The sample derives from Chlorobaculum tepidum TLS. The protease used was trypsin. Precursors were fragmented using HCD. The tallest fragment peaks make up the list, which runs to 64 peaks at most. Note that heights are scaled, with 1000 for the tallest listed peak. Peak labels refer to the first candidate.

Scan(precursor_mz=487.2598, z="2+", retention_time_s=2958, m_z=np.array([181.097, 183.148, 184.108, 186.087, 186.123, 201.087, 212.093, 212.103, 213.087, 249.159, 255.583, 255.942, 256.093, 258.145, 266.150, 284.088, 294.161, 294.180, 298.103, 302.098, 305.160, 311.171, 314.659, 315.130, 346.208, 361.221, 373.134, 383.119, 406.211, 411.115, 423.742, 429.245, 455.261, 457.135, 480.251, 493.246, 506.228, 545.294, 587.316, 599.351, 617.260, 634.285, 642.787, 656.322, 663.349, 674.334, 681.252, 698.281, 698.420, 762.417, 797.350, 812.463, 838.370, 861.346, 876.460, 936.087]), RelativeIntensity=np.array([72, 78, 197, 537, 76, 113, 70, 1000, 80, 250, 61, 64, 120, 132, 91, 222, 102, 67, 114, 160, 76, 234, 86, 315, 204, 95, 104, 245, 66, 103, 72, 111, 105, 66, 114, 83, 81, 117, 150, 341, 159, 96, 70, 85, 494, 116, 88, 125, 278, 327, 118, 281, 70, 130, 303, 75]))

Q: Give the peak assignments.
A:
a2: 184.108
b2: 212.103
y2-17: 258.145
b3: 311.171
y3: 346.208
y4-64: 429.245
prec-64(2+): 455.261
y4: 493.246
y6-64: 599.351
y6: 663.349
y7-64: 698.420
y7: 762.417
y8-64: 812.463
y8: 876.460

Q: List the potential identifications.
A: PNVGLM(ox)AQK (confidence 99%)

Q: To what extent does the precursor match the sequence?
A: Calc. m/z 487.2604, error -1.2 ppm.

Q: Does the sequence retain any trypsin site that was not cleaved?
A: There are none.